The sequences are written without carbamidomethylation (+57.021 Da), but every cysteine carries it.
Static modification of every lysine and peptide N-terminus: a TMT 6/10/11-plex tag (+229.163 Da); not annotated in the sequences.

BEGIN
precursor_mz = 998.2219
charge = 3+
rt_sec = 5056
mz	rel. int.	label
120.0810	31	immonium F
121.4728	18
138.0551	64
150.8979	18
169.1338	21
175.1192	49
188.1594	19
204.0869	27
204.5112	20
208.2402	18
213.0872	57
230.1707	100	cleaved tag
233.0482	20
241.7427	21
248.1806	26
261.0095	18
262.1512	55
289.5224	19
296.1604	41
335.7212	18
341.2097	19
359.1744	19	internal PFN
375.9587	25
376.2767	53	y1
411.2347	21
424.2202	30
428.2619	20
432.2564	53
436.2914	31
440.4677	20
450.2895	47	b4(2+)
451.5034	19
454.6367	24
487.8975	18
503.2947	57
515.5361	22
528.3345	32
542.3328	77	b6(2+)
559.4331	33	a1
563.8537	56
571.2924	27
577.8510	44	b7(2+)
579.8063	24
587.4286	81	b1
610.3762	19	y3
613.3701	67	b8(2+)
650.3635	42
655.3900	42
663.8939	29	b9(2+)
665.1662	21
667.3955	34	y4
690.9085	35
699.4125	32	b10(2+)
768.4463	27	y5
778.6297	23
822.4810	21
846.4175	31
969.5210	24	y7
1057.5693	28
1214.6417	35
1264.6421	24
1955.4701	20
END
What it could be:
#1 KPNTPSAATAAPDVPFNSTGSFK (99%)
Theoretical neutral mass: 2991.6274 Da | Bond coverage: 12 of 22 | Protein match: Stonin-2 (Ston2, Q8BZ60) | Measured neutral mass: 2991.644 Da | Residues the ladder does not order: P2-T4, P5-S6, A11-F16, N17-S18, S21-F22

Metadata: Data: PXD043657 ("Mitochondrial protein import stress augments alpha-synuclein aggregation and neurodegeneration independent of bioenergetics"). Sample origin: Mus musculus. Sample conditions: material: spinal cord, Triton X-100 insoluble fraction; extract: 0.5% Triton X-100 insoluble fraction. Protease for the digest: trypsin. MS used: Orbitrap Fusion Lumos.